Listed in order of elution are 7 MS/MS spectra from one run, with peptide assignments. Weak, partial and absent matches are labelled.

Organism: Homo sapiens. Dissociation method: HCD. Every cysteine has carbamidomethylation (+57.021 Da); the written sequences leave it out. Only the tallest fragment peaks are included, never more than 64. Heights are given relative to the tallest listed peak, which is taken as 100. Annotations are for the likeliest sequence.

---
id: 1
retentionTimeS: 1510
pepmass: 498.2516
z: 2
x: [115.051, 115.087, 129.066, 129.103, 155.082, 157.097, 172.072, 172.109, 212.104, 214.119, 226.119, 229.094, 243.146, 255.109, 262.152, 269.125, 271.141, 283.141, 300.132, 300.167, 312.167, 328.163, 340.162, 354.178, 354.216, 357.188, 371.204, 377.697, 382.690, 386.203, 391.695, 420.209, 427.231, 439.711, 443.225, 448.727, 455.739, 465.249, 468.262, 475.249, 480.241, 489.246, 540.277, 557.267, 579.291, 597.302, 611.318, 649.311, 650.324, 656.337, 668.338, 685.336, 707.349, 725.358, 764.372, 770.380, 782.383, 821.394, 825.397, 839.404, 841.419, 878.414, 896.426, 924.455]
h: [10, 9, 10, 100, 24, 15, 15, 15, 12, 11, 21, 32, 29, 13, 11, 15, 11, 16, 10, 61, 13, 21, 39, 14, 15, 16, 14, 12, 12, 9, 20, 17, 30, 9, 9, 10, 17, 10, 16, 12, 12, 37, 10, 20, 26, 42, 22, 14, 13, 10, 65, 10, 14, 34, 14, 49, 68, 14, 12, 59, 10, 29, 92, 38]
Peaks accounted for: 129.066: a2, 489.246: prec-H2O++, 579.291: b8-H2O, 597.302: b8, 821.394: b10
Best hit: [+42.0106]-GGGGGAVVSHR
Certainty: 60%
Neutral mass: 994.489 Da

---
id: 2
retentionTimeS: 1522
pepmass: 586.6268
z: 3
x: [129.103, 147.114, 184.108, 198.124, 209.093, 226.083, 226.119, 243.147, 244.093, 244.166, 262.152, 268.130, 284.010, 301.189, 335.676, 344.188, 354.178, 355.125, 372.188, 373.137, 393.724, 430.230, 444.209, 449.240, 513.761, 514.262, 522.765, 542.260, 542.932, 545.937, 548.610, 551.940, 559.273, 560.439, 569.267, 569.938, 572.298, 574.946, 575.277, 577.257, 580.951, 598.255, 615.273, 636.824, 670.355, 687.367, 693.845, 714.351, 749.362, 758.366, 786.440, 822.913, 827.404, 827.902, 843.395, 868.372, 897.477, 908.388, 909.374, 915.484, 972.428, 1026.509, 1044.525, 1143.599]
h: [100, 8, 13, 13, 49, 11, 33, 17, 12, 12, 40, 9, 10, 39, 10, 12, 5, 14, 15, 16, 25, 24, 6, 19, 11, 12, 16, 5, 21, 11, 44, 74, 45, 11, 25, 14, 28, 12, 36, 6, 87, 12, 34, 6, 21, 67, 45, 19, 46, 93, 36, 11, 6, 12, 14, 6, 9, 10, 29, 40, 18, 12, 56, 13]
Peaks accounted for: 129.103: y1-H2O, 147.114: y1, 226.083: int(EN-H2O), 226.119: b2-NH3, 243.147: b2, 244.093: int(EN), 244.166: y2, 301.189: y3, 335.676: y6-NH3++, 344.188: y6++, 354.178: b3-H2O, 355.125: int(ENE-H2O), 372.188: b3, 373.137: int(ENE), 393.724: y7++, 430.230: y4, 444.209: int(KEEG), 449.240: y8-H2O++, 513.761: y9-H2O++, 514.262: y9-H2O++ isotope, 522.765: y9++, 548.610: y14+++, 559.273: y5, 572.298: y10++, 580.951: prec-NH3+++, 598.255: b5-NH3, 615.273: b5, 636.824: y11++, 687.367: y6, 693.845: y12++, 714.351: b6, 749.362: y13-H2O++, 758.366: y13++, 786.440: y7, 843.395: b7, 897.477: y8-H2O, 915.484: y8, 972.428: b8, 1026.509: y9-H2O, 1044.525: y9, 1143.599: y10
Best hit: NKENEVEEVKEEGPK
Certainty: 99%
Backbone bonds with an ion: 14 of 14
Neutral mass: 1756.859 Da
Residues the ladder does not order: none

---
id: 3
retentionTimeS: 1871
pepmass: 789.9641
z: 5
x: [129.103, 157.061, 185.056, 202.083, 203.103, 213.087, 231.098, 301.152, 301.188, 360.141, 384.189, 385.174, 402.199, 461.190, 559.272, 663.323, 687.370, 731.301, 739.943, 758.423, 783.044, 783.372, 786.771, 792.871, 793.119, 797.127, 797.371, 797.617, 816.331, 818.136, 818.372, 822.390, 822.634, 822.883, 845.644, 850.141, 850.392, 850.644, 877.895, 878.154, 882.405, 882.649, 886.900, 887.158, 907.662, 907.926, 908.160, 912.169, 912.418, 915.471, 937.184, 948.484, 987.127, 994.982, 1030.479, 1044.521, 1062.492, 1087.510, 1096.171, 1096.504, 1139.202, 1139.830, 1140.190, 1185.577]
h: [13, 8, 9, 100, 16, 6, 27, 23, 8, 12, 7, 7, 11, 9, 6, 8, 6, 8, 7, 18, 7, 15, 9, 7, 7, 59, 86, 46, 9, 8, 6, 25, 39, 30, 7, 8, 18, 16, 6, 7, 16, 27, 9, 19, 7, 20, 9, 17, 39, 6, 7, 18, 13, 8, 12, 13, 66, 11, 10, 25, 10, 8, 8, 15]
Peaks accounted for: 129.103: y1-H2O, 185.056: b2-NH3, 202.083: b2, 301.152: b3, 301.188: y3, 360.141: int(TEE), 384.189: b4-H2O, 385.174: b4-NH3, 402.199: b4, 461.190: int(TEET), 559.272: y5, 663.323: y17+++, 687.370: y6, 877.895: b16-H2O++, 886.900: b16++, 915.471: y8, 987.127: y26+++, 1044.521: y9, 1062.492: y28+++, 1087.510: y19++, 1096.171: y29+++, 1096.504: y29+++ isotope, 1139.202: y30+++, 1185.577: y21++
Best hit: SNVTEETPEGEEHHPVADTENKENEVEEVKEEGPK
Certainty: 90%
Backbone bonds with an ion: 15 of 34
Neutral mass: 3944.784 Da
Residues the ladder does not order: S1-N2, P8-E9, G10-H14, P15-V16, A17-D18, T19-V26, E28-V29, G33-K35

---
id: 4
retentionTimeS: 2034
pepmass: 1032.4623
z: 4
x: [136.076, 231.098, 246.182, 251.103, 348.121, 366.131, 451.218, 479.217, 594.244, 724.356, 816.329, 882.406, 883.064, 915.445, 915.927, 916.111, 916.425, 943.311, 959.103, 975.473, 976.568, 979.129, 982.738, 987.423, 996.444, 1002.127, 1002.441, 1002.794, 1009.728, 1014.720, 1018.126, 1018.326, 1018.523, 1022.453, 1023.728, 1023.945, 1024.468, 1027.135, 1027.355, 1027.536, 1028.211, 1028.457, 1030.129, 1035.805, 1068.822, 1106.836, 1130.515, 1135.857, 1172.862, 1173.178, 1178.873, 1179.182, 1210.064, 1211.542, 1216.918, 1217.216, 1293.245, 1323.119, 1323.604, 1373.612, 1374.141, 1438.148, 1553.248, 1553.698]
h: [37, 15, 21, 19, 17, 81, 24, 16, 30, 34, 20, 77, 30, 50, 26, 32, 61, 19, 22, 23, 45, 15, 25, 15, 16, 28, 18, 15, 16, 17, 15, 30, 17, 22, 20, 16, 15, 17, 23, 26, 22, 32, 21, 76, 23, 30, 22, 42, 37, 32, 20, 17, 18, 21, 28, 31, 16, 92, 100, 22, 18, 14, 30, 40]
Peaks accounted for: 136.076: Imm-Y, 231.098: int(TE), 246.182: y2, 251.103: b2, 348.121: b3-H2O, 366.131: b3, 451.218: a4, 479.217: b4, 594.244: b5, 724.356: y12++, 882.406: y23+++, 915.445: y16++, 959.103: y25+++, 975.473: y8, 1002.127: y26+++, 1022.453: b9, 1028.211: prec-NH3++++, 1028.457: prec-NH3++++ isotope, 1035.805: y27+++, 1068.822: y28+++, 1106.836: y29+++, 1135.857: y30+++, 1210.064: y21++, 1323.119: y23++, 1373.612: y24++, 1438.148: y25++
Best hit: YSDLDQSNVTEETPEGEEHHPVADTENKENEVEEVK
Certainty: 90%
Backbone bonds with an ion: 17 of 35
Neutral mass: 4125.820 Da
Residues the ladder does not order: Y1-S2, P14-E15, G16-H20, P21-D24, T25-K28, E29-E34, V35-K36

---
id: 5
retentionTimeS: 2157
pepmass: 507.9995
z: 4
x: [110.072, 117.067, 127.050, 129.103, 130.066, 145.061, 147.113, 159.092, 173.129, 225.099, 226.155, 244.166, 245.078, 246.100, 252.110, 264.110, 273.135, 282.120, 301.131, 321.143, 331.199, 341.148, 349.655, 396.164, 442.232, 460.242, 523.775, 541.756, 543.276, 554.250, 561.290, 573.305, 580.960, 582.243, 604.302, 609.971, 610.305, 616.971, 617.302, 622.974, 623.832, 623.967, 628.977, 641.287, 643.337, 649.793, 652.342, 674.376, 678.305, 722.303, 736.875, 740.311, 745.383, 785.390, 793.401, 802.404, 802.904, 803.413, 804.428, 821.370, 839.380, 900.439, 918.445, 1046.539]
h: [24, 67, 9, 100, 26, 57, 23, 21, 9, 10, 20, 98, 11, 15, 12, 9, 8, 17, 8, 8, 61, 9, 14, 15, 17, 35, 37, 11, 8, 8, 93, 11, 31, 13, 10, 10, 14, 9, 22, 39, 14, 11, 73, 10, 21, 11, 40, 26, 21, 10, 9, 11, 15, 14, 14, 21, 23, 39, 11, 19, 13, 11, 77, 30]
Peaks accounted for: 110.072: Imm-H, 117.067: a2, 127.050: b2-H2O, 129.103: y1-H2O, 145.061: b2, 147.113: y1, 159.092: Imm-W, 225.099: int(SH), 226.155: y2-H2O, 244.166: y2, 245.078: int(DE), 252.110: int(HN), 264.110: int(GSH-H2O), 273.135: int(NW-CO), 282.120: int(GSH), 301.131: int(NW), 331.199: y3, 396.164: int(GSHN), 442.232: y4-H2O, 460.242: y4, 523.775: y9++, 543.276: y5-H2O, 561.290: y5, 573.305: y10++, 580.960: y15+++, 609.971: y16+++, 610.305: y16+++ isotope, 623.832: y11++, 628.977: y17+++, 643.337: y12-H2O++, 652.342: y12++, 674.376: y6, 678.305: b13++, 736.875: y13-NH3++, 745.383: y13++, 793.401: y14-H2O++, 802.404: y14++, 802.904: y14++ isotope, 803.413: y7, 900.439: y8-H2O, 918.445: y8, 1046.539: y9
Best hit: GSGSHNWGTVKDELTESPK
Certainty: 99%
Backbone bonds with an ion: 17 of 18
Neutral mass: 2027.969 Da
Residues the ladder does not order: G1-S2

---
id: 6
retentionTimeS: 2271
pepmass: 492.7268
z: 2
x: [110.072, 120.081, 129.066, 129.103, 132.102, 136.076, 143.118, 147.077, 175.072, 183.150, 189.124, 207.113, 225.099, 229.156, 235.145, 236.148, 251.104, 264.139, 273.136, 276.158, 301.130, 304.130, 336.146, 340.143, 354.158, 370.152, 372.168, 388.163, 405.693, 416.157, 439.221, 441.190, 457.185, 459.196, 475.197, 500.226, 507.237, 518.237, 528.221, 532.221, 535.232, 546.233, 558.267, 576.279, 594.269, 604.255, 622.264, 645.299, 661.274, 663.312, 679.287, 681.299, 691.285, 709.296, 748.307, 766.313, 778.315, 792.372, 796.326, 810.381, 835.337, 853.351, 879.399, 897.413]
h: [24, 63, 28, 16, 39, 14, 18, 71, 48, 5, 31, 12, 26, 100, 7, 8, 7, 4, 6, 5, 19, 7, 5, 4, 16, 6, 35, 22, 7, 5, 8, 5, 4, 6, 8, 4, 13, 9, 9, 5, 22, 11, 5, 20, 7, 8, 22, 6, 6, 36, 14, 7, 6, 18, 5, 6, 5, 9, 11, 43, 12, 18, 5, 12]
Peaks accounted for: 110.072: Imm-H, 120.081: Imm-F, 132.102: y1, 136.076: Imm-Y, 147.077: a2, 175.072: b2, 189.124: y2, 225.099: int(SH), 251.104: int(YS), 273.136: int(HY-CO), 276.158: y3, 301.130: int(HY), 304.130: b3-H2O, 354.158: int(FSH-H2O), 370.152: int(SHY-H2O), 372.168: int(FSH), 388.163: int(SHY), 405.693: y7++, 439.221: y4, 475.197: int(SHYS), 518.237: a5, 528.221: b5-H2O, 535.232: int(FSHY), 546.233: b5, 558.267: y5-H2O, 576.279: y5, 645.299: y6-H2O, 663.312: y6, 681.299: a6, 691.285: b6-H2O, 709.296: b6, 778.315: b7-H2O, 792.372: y7-H2O, 796.326: b7, 810.381: y7, 835.337: b8-H2O, 853.351: b8, 879.399: y8-H2O, 897.413: y8
Best hit: SSFSHYSGL
Certainty: 99%
Backbone bonds with an ion: 8 of 8
Neutral mass: 983.439 Da
Residues the ladder does not order: none

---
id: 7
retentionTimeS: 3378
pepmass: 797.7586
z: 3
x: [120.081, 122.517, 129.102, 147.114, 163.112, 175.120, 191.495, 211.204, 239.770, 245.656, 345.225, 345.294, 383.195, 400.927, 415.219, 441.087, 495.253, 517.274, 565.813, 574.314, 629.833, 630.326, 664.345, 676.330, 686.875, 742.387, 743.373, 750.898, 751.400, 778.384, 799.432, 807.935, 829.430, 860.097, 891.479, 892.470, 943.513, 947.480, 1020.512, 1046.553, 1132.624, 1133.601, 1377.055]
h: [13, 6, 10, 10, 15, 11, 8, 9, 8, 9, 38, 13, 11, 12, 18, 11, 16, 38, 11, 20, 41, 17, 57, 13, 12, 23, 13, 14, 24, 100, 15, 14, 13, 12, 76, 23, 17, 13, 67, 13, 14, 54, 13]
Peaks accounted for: 120.081: Imm-F, 175.120: y1, 345.225: y3, 415.219: b7++, 517.274: y5, 629.833: b11++, 664.345: y6, 742.387: b13-NH3++, 750.898: b13++, 751.400: b13++ isotope, 778.384: y7, 829.430: b7, 891.479: y8, 1020.512: y9, 1133.601: y10
Best hit: FRKPANDITSQLEINFGDLGR
Certainty: 90%
Backbone bonds with an ion: 9 of 20
Neutral mass: 2390.254 Da
Residues the ladder does not order: F1-D7, I8-Q11, G17-D18, L19-G20